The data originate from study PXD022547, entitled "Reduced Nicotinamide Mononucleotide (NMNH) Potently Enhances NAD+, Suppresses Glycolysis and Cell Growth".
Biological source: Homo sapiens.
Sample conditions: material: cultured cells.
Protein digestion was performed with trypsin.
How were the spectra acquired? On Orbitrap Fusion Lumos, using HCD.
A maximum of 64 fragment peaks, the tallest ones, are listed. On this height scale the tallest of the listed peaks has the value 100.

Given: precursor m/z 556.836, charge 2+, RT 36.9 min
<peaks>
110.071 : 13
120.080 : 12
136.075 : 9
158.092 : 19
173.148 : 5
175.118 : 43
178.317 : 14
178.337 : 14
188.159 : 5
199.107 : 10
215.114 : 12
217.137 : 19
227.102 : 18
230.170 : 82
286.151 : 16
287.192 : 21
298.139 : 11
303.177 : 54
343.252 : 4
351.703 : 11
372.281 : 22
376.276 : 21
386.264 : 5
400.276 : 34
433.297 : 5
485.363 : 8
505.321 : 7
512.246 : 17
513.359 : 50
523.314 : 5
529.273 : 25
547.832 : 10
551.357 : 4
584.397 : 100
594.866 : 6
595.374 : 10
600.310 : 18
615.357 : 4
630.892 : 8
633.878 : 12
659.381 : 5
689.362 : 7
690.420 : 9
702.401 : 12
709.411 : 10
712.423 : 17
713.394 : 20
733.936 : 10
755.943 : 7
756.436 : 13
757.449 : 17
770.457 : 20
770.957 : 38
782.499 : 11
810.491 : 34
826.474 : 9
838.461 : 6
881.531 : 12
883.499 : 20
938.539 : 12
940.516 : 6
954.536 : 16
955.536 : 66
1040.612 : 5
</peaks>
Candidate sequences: {"[+229.1629]-GLLAPEAGR": "99%"}
Modified residues: a TMT 6/10/11-plex tag on the N-terminus
Elemental formula: C46[13C]4H86N13[15N]O14
Calculated monoisotopic mass: 1111.6552 Da
Bond coverage: 7 of 8
Protein match: Protein bicaudal D homolog 2 (BICD2, Q8TD16)
Protein positions: 589-597
Measured neutral mass: 1111.657 Da
Order not fixed by the main ion series: P5-E6
Fragment ions: 175.12: y1 | 303.18: y3 | 529.27: y5 | 600.31: y6 | 713.39: y7 | 826.47: y8 | 287.19: b1 | 400.28: b2 | 513.36: b3 | 584.40: b4 | 810.49: b6 | 881.53: b7 | 158.09: y1-NH3 | 215.11: y2-NH3 | 286.15: y3-NH3 | 512.25: y5-NH3 | 372.28: a2 | 485.36: a3 | 782.50: a6 | 547.83: precursor-H2O++ | 199.11: int. PE-CO | 227.10: int. PE | 298.14: int. APE | 230.17: cleaved tag